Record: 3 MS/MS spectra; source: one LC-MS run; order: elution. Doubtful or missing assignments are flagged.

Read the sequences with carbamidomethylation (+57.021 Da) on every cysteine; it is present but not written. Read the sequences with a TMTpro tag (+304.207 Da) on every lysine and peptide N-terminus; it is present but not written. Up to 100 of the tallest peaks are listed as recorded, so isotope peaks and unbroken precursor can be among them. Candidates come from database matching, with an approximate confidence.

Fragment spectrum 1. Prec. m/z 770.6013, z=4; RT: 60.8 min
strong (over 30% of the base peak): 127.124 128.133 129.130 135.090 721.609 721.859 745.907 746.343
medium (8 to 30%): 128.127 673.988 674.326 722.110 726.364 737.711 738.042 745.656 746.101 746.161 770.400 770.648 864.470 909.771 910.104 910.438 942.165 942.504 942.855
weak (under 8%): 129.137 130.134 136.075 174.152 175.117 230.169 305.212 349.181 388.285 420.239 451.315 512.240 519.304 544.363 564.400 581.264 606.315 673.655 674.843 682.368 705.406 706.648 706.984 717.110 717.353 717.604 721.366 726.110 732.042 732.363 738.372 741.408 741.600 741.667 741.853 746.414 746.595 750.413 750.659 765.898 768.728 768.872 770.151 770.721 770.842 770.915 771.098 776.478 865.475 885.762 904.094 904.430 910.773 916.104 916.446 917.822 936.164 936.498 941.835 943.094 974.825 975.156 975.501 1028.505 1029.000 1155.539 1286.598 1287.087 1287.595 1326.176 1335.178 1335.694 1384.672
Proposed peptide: DVYLS(+79.97)PRDDGYSTKDS(+79.97)YSSR (likely, 70%); alternatively DVYLS(+79.97)PRDDGYS(+79.97)TKDSYSSR (unlikely, 10%)
Positional isomers that this scan does not fully resolve.
Measured neutral mass: 3078.376 Da
What each peak is (first sequence):
175.12	y1
349.18	y3
512.24	y4
706.65	y15^3+
420.24	b1
519.30	b2
682.37	b3
581.26	y5-H3PO4
768.87	y11-H3PO4^2+
864.47	b5-H3PO4
746.10	p-H3PO4^4+
136.08	imm(Y)
305.21	intact tag
127.12	reporter ion
128.13	reporter ion
128.13	reporter ion
129.13	reporter ion
129.14	reporter ion
130.13	reporter ion
706.98	y15^3+ 13C
865.48	b5-H3PO4 13C

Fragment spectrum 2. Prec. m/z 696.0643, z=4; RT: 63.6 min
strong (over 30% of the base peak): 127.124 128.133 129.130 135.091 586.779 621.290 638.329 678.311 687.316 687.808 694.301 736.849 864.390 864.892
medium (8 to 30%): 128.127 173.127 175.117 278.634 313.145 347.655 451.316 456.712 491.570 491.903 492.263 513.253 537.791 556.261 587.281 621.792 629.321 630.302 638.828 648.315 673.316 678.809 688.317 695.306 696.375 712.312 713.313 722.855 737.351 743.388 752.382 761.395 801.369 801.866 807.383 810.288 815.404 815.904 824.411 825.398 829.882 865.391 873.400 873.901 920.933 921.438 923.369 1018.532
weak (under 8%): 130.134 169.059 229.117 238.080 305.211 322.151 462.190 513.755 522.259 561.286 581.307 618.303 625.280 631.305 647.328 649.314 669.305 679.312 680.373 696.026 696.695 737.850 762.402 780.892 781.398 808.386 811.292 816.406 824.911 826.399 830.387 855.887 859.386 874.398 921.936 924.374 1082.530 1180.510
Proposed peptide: RSS(+79.97)AGSLESNVEGSIISS(+79.97)PHM(+15.99)R (possible, 50%); alternatively RS(+79.97)SAGSLESNVEGSIISS(+79.97)PHM(+15.99)R (possible, 50%)
Positional isomers that this scan does not fully resolve.
Measured neutral mass: 2780.228 Da
What each peak is (first sequence):
175.12	y1
322.15	y2
556.26	y4
278.63	y4^2+
810.29	y6
923.37	y7
462.19	y7^2+
1180.51	y10
522.26	b7^2+
586.78	b8^2+
630.30	b9^2+
687.32	b10^2+
736.85	b11^2+
801.37	b12^2+
829.88	b13^2+
873.40	b14^2+
492.26	y4-CH4SO
625.28	y5-H3PO4
313.15	y5-H3PO4^2+
712.31	y6-H3PO4
1082.53	y10-H3PO4
456.71	b6-H2O^2+
513.25	b7-H2O^2+
537.79	b8-H3PO4^2+
581.31	b9-H3PO4^2+
621.29	b9-H2O^2+
638.33	b10-H3PO4^2+
678.31	b10-H2O^2+
752.38	b12-H3PO4^2+
780.89	b13-H3PO4^2+
824.41	b14-H3PO4^2+
864.39	b14-H2O^2+
920.93	b15-H2O^2+
229.12	int VE
305.21	intact tag
127.12	reporter ion
128.13	reporter ion
128.13	reporter ion
129.13	reporter ion
130.13	reporter ion
513.76	b7-H2O^2+ 13C
587.28	b8^2+ 13C
621.79	b9-H2O^2+ 13C
638.83	b10-H3PO4^2+ 13C
678.81	b10-H2O^2+ 13C
679.31	b10-H2O^2+ 13C2
713.31	y6-H3PO4 13C
737.35	b11^2+ 13C
737.85	b11^2+ 13C2
781.40	b13-H3PO4^2+ 13C
801.87	b12^2+ 13C
811.29	y6 13C
824.91	b14-H3PO4^2+ 13C
830.39	b13^2+ 13C
864.89	b14-H2O^2+ 13C
865.39	b14-H2O^2+ 13C2
873.90	b14^2+ 13C
874.40	b14^2+ 13C2
921.44	b15-H2O^2+ 13C
921.94	b15-H2O^2+ 13C2
924.37	y7 13C

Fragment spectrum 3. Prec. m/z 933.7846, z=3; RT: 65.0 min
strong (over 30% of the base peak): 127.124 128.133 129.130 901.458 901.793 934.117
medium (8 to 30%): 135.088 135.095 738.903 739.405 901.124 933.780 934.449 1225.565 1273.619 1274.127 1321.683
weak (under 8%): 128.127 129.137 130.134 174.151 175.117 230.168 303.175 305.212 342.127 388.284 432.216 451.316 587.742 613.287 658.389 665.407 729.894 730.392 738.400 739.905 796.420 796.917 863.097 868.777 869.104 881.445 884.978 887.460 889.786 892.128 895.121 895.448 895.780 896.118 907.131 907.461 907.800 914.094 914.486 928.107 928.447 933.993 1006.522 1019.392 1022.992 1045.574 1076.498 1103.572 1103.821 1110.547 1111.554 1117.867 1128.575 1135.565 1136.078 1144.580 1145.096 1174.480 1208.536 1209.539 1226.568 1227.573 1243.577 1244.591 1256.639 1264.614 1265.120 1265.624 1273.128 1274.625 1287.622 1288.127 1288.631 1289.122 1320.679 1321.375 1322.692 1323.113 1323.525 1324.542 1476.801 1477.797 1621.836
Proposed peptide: RQSSS(+79.97)YDDPWKITDEQR (unlikely, 30%); alternatively RQS(+79.97)SSYDDPWKITDEQR (unlikely, 30%); alternatively RQSS(+79.97)SYDDPWKITDEQR (unlikely, 30%)
Positional isomers that this scan does not fully resolve.
Measured neutral mass: 2798.332 Da
What each peak is (first sequence):
175.12	y1
303.18	y2
432.22	y3
1476.80	y9
738.90	y9^2+
796.42	y10^2+
729.89	y9-H2O^2+
658.39	b3-H2O
1110.55	b7-H3PO4
1225.57	b8-H3PO4
613.29	b8-H3PO4^2+
901.12	p-H3PO4^3+
928.11	p-NH3^3+
933.78	p^3+
305.21	intact tag
127.12	reporter ion
128.13	reporter ion
128.13	reporter ion
129.13	reporter ion
129.14	reporter ion
130.13	reporter ion
730.39	y9-H2O^2+ 13C
739.41	y9^2+ 13C
739.91	y9^2+ 13C2
796.92	y10^2+ 13C
901.46	p-H3PO4^3+ 13C
901.79	p-H3PO4^3+ 13C2
928.45	p-NH3^3+ 13C
934.12	p^3+ 13C
934.45	p^3+ 13C2
1111.55	b7-H3PO4 13C
1226.57	b8-H3PO4 13C
1227.57	b8-H3PO4 13C2

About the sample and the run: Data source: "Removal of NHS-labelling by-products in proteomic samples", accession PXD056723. Organisms in this study: Homo sapiens and Bos taurus. Recorded for this sample: strain: Expi293; material: cell line tryptic peptides; treatment: pooled quench conditions; extract: phosphopeptide enriched (Zr IMAC); pooled channels: Tris, hydroxylamine, methylamine quench. Proteins were digested with trypsin. Data were collected with HCD fragmentation on Orbitrap Ascend.